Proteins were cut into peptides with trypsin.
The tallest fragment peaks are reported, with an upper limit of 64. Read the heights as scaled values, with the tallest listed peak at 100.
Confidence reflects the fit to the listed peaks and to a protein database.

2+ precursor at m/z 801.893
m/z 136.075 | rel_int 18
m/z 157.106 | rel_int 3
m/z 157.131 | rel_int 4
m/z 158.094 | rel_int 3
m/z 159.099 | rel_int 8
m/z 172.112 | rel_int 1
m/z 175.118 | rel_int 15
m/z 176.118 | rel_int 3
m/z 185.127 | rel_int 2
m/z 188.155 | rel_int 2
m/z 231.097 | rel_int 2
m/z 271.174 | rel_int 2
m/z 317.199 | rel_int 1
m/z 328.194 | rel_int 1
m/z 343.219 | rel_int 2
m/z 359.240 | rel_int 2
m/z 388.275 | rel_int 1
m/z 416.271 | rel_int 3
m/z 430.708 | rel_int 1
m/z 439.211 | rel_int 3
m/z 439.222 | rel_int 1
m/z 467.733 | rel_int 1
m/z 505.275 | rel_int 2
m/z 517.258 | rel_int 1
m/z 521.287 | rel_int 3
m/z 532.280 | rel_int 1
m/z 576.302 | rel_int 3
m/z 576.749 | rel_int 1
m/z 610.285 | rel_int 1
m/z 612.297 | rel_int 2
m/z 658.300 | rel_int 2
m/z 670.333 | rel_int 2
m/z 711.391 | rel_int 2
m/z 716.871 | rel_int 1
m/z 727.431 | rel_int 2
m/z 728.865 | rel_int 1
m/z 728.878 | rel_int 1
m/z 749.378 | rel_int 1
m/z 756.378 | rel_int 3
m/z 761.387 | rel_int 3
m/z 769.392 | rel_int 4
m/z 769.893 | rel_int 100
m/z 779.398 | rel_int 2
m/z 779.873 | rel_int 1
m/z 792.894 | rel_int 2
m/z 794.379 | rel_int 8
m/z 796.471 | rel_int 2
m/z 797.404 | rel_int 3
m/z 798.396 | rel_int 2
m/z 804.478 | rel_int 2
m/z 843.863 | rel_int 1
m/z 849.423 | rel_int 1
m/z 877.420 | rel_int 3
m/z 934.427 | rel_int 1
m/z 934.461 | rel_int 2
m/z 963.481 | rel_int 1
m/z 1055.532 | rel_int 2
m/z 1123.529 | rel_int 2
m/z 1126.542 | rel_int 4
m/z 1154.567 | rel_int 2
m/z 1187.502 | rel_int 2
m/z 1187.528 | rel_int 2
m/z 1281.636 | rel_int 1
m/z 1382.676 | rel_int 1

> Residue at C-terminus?
Arginine, i.e. R.

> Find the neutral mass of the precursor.
1601.771 Da; that is (m/z − 1.00728) times 2.

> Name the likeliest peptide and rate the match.
[TMT6plex]-SVC[Carbamidomethyl]TEAGM[Oxidation]YAIR
Match confidence: confident

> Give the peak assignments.
mz,ion
769.893,prec-CH4SO 2+
136.075,imm. Y
175.118,y1
416.271,b2
158.094,y1-NH3
877.420,b6
576.302,b3
797.404,y7
1123.529,y10-CH4SO
271.174,y2-NH3
359.240,y3
792.894,prec-H2O 2+
934.461,b7
505.275,y4-NH3
1187.528,y10
388.275,a2
317.199,b1